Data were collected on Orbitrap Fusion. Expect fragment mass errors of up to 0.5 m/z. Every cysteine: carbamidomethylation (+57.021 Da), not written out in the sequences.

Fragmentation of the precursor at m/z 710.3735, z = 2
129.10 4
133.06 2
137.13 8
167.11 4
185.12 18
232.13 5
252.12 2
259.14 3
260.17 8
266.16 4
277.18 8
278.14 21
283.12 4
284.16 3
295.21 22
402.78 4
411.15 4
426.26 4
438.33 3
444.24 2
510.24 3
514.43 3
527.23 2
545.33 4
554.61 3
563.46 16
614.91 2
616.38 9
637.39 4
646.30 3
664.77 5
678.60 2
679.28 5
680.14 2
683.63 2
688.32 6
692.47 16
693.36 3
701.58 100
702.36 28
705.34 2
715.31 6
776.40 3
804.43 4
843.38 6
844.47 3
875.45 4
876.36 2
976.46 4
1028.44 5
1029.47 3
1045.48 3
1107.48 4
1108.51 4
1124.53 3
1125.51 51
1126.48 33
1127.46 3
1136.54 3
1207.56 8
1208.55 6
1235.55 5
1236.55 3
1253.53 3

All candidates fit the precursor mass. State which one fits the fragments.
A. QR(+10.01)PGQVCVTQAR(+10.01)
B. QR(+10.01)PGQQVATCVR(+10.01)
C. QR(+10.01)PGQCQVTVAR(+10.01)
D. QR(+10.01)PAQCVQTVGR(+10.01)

QR(+10.01)PGQQVATCVR(+10.01), labeled B.

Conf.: secure
Peak annotations:
| m/z | ion |
|---|---|
| 185.12 | y1 |
| 284.16 | y2 |
| 444.24 | y3 |
| 545.33 | y4 |
| 616.38 | y5 |
| 715.31 | y6 |
| 843.38 | y7 |
| 1028.44 | y9 |
| 1125.51 | y10 |
| 563.46 | y10++ |
| 646.30 | y11++ |
| 295.21 | b2 |
| 705.34 | b6 |
| 804.43 | b7 |
| 875.45 | b8 |
| 976.46 | b9 |
| 1136.54 | b10 |
| 1235.55 | b11 |
| 167.11 | y1-H2O |
| 266.16 | y2-H2O |
| 426.26 | y3-H2O |
| 527.23 | y4-H2O |
| 1107.48 | y10-H2O |
| 277.18 | b2-H2O |
| 278.14 | b2-NH3 |
| 688.32 | b6-NH3 |
| 776.40 | a7 |
| 1207.56 | a11 |
| 701.58 | p-H2O++ |
| 844.47 | y7 iso1 |
| 876.36 | b8 iso1 |
| 1029.47 | y9 iso1 |
| 1126.48 | y10 iso1 |
| 1236.55 | b11 iso1 |